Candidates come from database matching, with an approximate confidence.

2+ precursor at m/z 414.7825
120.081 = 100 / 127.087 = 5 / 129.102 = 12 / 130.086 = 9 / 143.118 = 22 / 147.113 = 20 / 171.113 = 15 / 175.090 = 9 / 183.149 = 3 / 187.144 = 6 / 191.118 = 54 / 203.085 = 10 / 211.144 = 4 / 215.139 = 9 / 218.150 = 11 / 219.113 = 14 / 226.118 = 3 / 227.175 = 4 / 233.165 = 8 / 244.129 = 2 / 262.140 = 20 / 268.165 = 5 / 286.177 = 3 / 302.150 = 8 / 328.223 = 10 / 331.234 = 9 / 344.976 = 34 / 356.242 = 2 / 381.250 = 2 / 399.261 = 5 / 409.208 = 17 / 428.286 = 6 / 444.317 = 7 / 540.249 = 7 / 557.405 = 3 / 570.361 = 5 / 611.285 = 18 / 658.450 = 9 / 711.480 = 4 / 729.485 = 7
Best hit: VATLLLAK, 99%
Mods: none
Formula: C39H73N9O10
Calculated mass: 827.5480 Da
Precursor mass error: +2.9 ppm
Share of listed intensity explained: 30%
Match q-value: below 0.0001
Protein: Cilia- and flagella-associated protein 46 (CFAP46, A8ICS9)
Taxon: Chlamydomonas reinhardtii
Ion assignments: 129.10 -> y1-H2O, 130.09 -> y1-NH3, 143.12 -> a2, 147.11 -> y1, 171.11 -> b2, 218.15 -> y2, 268.17 -> internal ATL-H2O, 286.18 -> internal ATL, 328.22 -> internal TLL, 331.23 -> y3, 356.24 -> y7-H2O++, 399.26 -> internal ATLL, 444.32 -> y4, 557.41 -> y5, 658.45 -> y6, 711.48 -> y7-H2O, 729.49 -> y7

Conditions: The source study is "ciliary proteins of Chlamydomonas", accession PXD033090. Organism of origin: Chlamydomonas reinhardtii. Conditions of this sample: strain: 21gr (CC-1690, mt+); genotype: wild type; material: cilia. The digestion used trypsin. The mass spectrometer used was Q Exactive HF, with HCD as the fragmentation method.